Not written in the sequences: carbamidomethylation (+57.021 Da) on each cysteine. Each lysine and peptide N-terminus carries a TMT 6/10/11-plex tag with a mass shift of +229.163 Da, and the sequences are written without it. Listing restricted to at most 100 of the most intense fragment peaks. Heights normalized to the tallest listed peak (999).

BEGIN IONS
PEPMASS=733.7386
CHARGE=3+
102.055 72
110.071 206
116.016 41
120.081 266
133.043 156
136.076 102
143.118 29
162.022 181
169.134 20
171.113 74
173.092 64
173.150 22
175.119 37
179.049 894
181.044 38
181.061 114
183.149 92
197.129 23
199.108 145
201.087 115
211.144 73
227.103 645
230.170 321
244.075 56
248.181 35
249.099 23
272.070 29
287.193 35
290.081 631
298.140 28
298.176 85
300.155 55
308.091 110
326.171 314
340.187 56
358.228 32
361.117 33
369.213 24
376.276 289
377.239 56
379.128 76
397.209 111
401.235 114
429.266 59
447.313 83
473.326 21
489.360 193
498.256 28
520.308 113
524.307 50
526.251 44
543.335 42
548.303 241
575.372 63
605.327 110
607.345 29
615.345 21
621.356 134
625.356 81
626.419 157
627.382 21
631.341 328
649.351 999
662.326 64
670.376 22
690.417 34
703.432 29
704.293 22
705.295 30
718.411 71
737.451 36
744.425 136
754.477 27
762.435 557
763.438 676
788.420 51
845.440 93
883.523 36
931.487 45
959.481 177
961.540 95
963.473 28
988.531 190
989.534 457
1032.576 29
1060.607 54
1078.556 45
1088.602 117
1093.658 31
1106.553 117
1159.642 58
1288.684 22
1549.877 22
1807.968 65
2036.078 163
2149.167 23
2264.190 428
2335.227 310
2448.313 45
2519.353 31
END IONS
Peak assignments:
ion	m/z
y1	376.276
y2	489.360
y3	626.419
y4	754.477
y5	883.523
y7	1093.658
b1	377.239
b2	524.307
b3	625.356
b4	788.420
b5	845.440
b6	959.481
b7	1106.553
y4-NH3	737.451
b3-H2O	607.345
a6	931.487
a7	1078.556
imm(E)	102.055
imm(H)	110.071
imm(F)	120.081
imm(Y)	136.076
intact tag	230.170
Best candidate: FFTYGNFPLEQHLK
Chance of being right: 0.99
Theoretical neutral mass: 2198.1930 Da
Backbone bonds with an ion: 12 of 13
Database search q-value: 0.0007
Protein's organism: Homo sapiens

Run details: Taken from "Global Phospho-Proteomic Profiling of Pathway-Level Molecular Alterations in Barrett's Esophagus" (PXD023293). The sample derives from Homo sapiens. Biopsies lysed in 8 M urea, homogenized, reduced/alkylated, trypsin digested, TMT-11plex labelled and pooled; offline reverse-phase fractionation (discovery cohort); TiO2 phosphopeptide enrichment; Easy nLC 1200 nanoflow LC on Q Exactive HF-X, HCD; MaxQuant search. The sample: material: esophageal biopsy; multiplexed: Barrett's esophagus, paired adjacent normal and non-Barrett's control biopsies. Digested with trypsin. Instrument: Q Exactive HF-X. Charge deconvolution was applied to those fragments whose charge was readable.